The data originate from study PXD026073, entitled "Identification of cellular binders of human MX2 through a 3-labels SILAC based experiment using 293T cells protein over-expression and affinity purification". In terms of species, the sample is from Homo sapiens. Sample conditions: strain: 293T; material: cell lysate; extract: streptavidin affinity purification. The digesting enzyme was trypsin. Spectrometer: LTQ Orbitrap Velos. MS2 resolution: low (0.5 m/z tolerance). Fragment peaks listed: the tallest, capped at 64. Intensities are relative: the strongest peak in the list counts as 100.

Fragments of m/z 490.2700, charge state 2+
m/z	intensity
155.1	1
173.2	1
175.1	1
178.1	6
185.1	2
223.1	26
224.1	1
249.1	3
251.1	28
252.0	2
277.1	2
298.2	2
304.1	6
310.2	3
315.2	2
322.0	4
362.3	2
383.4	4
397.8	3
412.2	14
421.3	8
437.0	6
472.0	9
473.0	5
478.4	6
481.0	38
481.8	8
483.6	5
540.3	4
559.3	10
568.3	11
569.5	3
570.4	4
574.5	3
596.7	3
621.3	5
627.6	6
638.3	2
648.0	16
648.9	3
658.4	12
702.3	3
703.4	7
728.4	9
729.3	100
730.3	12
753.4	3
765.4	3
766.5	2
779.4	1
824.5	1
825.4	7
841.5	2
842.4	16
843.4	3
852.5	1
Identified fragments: 155.1 = y1 | 315.2 = y2 | 412.2 = y3 | 559.3 = y4 | 658.4 = y5 | 729.3 = y6 | 842.4 = y7 | 251.1 = b2 | 322.0 = b3 | 421.3 = b4 | 568.3 = b5 | 298.2 = y2-NH3 | 304.1 = b3-H2O | 223.1 = a2 | 540.3 = a5 | 481.0 = prec-H2O(2+) | 730.3 = y6 13C | 843.4 = y7 13C
What it could be:
1. HIAVFPC(+57.02)K(+8.01): probable, 90%
Chemical formula: C39[13C]6H70N10[15N]2O10S; Calculated mass: 978.5201 Da; Share of listed intensity explained: 66%; Cleavages seen: 7 of 7; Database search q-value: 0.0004; Protein: Eukaryotic translation initiation factor 5B (EIF5B, O60841); Residues: 1086-1093; Protein's organism: Homo sapiens